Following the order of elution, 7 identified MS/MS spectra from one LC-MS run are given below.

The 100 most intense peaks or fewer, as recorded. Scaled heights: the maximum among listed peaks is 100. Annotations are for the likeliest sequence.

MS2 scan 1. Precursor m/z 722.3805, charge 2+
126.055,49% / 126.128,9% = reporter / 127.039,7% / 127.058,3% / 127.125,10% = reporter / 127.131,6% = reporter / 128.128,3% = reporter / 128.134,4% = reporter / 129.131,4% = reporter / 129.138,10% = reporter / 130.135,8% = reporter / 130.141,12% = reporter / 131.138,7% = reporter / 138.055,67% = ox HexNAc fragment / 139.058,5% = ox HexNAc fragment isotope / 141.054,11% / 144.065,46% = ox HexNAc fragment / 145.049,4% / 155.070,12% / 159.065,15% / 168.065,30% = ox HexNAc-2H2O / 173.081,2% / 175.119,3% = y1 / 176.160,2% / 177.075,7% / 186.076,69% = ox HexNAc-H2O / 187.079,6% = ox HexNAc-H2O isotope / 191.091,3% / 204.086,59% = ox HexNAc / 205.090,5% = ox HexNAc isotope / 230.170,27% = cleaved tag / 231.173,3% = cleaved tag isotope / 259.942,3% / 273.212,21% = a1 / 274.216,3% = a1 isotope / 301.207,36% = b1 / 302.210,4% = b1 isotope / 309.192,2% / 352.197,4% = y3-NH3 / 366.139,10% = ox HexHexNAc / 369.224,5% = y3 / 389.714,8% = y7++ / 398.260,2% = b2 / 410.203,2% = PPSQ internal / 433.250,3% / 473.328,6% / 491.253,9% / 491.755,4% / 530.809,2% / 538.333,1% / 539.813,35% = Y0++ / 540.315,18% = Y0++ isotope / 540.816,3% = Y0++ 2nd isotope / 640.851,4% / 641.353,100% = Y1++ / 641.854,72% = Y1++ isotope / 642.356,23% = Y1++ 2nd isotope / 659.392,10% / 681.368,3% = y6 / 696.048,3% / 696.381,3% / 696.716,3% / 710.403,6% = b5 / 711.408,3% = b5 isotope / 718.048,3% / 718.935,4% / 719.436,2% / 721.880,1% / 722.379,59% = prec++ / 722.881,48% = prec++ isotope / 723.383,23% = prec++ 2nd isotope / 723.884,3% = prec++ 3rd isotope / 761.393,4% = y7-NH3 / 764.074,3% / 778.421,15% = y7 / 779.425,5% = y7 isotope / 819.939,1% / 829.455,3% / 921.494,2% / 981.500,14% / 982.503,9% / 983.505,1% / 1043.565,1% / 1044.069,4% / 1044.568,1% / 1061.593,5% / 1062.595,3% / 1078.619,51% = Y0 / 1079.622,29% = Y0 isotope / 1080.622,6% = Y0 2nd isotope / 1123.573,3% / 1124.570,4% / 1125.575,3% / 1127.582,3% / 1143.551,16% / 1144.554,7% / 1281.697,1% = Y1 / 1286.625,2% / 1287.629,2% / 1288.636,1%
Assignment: [TMT6plex]-APPS[Glycan:O-HexNAc1Hex1]QPPR
Assignment confidence: 0.90
Alternatives: n/a

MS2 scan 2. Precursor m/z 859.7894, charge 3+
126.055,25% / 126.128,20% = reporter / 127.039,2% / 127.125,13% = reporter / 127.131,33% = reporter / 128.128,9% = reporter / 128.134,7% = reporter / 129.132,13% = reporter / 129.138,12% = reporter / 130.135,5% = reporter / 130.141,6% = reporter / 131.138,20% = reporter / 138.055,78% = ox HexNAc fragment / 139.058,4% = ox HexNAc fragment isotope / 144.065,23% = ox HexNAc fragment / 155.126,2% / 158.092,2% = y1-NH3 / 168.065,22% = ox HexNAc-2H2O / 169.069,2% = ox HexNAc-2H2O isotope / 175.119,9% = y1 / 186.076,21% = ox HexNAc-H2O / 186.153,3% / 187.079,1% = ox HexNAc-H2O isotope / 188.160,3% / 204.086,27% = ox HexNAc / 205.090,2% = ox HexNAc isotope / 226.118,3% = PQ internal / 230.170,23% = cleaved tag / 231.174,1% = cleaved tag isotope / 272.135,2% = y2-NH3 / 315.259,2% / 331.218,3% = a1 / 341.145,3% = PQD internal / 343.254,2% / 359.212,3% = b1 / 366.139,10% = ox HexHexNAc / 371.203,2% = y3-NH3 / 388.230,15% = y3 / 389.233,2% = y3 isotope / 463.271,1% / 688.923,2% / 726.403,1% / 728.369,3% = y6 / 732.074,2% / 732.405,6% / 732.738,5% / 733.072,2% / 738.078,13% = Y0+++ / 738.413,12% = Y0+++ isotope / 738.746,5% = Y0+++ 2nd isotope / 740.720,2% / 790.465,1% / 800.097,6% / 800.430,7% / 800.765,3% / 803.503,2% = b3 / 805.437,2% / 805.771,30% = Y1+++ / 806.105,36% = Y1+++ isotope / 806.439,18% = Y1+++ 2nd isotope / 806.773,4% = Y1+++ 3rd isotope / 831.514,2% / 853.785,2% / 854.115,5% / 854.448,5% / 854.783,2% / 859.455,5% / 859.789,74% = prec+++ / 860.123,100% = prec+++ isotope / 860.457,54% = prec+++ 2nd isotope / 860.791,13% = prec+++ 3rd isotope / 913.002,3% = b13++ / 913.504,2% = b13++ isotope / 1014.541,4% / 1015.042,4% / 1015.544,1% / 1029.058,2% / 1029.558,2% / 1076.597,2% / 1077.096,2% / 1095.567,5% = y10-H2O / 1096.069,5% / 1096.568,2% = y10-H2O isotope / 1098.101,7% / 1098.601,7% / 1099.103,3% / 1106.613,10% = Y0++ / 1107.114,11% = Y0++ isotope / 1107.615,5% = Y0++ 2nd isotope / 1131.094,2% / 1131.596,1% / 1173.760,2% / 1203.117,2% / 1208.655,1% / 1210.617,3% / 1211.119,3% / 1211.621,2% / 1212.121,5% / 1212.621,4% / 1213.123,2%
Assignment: [TMT6plex]-ESK[TMT6plex]PQAGTARPQDVNR and O-linked sugar of composition HexNAc1Hex1 (+365.132 Da), position not fixed by the fragments
Assignment confidence: 0.90
Alternatives: n/a

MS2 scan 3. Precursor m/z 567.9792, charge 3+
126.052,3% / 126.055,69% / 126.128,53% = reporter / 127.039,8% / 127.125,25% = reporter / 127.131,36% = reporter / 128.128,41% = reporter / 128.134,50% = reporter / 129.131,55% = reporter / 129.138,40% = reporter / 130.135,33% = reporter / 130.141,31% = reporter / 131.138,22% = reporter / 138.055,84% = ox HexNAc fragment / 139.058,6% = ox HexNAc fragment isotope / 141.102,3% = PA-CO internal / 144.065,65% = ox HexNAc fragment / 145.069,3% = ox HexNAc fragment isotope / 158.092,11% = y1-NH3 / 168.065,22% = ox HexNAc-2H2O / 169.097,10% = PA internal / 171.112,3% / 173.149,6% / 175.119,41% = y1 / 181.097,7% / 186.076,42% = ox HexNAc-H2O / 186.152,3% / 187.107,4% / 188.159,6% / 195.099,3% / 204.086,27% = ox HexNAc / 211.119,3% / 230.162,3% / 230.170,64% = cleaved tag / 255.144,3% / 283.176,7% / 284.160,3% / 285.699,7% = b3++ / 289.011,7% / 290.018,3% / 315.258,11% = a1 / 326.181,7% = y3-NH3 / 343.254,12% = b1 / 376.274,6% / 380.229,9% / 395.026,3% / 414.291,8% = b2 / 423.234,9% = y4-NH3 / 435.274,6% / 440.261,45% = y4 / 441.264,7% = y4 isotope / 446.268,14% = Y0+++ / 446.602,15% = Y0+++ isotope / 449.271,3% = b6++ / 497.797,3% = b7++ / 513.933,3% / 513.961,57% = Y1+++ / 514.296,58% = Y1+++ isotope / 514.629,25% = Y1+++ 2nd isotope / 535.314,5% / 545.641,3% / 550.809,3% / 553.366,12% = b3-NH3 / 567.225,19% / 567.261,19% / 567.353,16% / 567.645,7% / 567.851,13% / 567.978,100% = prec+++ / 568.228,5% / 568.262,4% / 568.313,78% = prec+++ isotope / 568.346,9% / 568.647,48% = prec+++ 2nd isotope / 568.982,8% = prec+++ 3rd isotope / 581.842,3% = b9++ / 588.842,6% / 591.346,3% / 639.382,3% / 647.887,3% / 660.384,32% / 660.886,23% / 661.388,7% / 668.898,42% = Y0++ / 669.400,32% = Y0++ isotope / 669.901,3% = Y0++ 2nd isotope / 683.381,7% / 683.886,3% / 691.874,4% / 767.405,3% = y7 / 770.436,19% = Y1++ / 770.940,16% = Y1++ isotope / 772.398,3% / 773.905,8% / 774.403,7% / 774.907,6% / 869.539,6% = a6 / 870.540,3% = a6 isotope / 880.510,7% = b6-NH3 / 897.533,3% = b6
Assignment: [TMT6plex]-LARPT[Glycan:O-HexNAc1Hex1]EPPAR
Assignment confidence: 0.90
Alternatives: n/a

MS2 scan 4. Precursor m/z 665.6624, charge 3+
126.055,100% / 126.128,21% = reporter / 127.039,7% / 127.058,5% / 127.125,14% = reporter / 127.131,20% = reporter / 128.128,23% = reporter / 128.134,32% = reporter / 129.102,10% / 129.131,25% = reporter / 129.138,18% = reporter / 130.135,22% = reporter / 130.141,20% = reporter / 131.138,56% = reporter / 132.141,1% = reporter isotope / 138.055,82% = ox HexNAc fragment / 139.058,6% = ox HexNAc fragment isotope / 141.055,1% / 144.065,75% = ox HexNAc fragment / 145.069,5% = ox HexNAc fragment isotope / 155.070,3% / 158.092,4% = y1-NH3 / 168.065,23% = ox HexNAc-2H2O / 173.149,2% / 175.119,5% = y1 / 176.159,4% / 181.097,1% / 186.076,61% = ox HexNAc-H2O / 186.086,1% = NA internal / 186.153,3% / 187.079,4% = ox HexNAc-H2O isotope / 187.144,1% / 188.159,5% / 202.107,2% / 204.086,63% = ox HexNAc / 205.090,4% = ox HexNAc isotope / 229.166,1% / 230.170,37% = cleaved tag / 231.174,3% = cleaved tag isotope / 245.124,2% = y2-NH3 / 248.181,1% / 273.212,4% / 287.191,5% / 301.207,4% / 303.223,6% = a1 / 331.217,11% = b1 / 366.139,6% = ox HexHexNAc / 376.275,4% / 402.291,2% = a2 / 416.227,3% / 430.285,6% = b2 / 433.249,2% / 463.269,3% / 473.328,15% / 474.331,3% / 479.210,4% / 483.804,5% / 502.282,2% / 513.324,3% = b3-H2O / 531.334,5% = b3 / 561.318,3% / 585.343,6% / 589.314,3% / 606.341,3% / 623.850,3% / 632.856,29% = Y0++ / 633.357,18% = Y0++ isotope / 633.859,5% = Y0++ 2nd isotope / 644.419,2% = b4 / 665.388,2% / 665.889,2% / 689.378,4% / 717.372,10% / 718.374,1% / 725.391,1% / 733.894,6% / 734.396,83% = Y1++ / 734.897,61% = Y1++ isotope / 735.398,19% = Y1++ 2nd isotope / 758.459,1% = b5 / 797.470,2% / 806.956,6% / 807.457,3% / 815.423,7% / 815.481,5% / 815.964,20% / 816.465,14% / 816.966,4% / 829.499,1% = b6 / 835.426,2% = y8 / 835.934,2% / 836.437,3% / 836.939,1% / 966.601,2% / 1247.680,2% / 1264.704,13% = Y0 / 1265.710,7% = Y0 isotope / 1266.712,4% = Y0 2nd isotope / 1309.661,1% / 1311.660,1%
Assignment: [TMT6plex]-TVTIN[Glycan:HexNAc2Hex2]ASSSR
Assignment confidence: 0.90
Alternatives: n/a

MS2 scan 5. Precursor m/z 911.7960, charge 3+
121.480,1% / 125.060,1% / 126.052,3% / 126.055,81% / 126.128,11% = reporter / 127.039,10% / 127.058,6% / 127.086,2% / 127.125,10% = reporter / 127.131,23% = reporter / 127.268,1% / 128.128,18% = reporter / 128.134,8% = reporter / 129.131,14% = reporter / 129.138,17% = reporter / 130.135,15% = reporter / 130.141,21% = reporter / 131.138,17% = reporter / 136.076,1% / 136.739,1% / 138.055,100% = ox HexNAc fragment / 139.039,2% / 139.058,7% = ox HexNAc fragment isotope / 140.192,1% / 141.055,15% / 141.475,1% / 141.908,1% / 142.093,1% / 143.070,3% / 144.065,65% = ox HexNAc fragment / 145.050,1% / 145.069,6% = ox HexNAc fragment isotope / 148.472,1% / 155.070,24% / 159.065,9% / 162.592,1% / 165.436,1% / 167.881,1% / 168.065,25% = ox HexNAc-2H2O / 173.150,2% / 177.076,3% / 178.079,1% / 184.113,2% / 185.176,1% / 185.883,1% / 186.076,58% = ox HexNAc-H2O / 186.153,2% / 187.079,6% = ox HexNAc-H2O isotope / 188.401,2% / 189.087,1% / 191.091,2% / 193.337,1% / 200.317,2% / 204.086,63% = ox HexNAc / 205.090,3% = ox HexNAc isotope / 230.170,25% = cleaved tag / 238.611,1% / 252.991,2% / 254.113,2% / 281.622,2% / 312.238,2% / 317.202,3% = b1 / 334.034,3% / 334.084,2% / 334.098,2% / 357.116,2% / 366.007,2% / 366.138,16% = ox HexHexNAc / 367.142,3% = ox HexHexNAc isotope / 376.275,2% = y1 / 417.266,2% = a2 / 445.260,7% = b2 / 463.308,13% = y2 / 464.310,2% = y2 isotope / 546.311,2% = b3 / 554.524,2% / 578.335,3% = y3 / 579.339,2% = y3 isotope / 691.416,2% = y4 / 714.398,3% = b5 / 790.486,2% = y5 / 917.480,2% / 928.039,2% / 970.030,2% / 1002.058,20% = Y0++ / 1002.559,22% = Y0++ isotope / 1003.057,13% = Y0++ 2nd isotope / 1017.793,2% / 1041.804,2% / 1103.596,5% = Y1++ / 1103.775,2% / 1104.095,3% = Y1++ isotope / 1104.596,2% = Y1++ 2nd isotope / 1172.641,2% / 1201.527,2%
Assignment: [TMT6plex]-SQTPAPSSEVVLDSK[TMT6plex] with O-linked sugar of composition HexNAc2Hex2 (+730.264 Da); the site is not settled
Assignment confidence: 0.90
Alternatives: n/a

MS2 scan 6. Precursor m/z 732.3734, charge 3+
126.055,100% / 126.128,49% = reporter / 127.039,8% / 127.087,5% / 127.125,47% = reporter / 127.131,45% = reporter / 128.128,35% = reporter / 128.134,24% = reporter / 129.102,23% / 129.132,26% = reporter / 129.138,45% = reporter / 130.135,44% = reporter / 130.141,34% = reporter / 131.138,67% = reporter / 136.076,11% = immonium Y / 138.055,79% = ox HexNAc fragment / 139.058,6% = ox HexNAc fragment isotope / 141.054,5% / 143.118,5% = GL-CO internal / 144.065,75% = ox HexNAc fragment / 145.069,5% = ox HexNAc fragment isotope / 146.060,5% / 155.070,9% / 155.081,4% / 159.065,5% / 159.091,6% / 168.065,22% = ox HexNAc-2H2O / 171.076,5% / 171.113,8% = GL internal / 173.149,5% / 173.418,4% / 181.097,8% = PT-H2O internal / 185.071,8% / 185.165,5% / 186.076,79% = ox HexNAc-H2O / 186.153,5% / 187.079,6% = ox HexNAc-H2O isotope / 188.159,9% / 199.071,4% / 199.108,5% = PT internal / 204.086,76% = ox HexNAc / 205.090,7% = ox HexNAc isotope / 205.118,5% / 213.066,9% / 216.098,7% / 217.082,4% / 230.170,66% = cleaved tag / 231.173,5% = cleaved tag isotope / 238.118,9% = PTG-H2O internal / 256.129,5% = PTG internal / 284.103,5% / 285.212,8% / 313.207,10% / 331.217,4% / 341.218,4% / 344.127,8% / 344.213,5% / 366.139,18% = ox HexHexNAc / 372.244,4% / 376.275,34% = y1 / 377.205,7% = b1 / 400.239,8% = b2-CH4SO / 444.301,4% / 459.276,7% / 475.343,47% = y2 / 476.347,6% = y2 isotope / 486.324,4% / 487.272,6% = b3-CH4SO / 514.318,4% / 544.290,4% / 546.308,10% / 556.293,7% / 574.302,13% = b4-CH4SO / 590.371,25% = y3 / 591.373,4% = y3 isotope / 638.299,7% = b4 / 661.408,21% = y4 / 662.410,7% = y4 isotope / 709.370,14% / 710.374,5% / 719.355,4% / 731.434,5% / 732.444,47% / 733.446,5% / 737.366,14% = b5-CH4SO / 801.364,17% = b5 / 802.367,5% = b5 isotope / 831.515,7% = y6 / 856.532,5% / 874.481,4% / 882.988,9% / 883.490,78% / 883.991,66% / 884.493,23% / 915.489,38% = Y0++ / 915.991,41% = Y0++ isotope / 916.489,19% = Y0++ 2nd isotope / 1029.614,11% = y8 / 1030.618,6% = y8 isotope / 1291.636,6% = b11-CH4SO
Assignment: [TMT6plex]-M[Oxidation]SSSYPTGLADVK[TMT6plex] plus O-linked sugar of composition HexNAc1Hex1 (+365.132 Da), site not determined
Assignment confidence: 0.90
Alternatives: n/a

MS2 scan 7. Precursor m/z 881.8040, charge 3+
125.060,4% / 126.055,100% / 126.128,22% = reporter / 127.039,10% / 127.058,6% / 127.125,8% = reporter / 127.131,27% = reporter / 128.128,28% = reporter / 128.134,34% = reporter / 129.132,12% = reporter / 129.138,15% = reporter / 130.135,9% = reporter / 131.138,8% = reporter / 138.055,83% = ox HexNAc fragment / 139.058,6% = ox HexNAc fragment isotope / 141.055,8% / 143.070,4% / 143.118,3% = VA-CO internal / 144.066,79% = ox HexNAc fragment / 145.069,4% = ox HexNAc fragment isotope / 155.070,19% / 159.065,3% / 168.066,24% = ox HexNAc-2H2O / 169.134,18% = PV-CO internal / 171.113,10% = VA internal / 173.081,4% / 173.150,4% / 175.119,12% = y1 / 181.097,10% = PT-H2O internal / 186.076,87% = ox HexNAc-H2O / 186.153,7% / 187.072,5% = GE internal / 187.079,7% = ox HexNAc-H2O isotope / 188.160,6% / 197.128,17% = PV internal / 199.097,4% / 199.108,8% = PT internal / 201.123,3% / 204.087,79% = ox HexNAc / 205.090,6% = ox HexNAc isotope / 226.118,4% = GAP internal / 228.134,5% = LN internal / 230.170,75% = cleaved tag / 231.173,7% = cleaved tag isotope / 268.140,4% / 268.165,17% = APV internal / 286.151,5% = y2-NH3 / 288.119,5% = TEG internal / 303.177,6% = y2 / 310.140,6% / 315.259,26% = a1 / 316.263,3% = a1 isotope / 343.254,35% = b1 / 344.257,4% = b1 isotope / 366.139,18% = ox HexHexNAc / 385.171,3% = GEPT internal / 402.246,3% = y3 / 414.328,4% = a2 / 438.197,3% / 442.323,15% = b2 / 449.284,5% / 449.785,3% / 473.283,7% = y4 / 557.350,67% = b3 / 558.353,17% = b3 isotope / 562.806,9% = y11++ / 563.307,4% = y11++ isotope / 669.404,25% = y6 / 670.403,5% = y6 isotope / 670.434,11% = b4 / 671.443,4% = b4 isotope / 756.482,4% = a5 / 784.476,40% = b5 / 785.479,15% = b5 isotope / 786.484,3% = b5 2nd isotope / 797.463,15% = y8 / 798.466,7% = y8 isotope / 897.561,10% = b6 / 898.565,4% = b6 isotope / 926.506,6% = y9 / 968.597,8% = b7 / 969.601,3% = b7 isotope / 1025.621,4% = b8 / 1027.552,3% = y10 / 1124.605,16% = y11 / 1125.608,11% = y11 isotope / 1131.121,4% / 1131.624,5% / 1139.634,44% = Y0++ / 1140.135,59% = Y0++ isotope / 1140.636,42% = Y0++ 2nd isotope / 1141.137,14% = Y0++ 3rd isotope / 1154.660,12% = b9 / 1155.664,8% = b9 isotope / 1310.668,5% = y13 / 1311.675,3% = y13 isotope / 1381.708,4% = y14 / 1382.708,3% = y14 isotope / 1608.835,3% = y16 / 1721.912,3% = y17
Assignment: [TMT6plex]-LVDLNLAGEPT[Glycan:O-HexNAc1Hex1]EGAPVAVQR
Assignment confidence: 0.90
Alternatives: n/a

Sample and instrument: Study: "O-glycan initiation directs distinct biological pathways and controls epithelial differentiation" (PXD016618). The analysed material came from Homo sapiens. Experimental condition: run type: fraction series; strain: HaCaT; material: keratinocyte cell line; extract: Jacalin lectin enriched desialylated O-glycopeptides; method: TMT10plex, Orbitrap Fusion, HCD/ETD; mixed conditions: wild type, GALNT1 knockout, GALNT2 knockout, GALNT3 knockout (three clones each); fraction: high pH fraction 4. Enzyme: trypsin.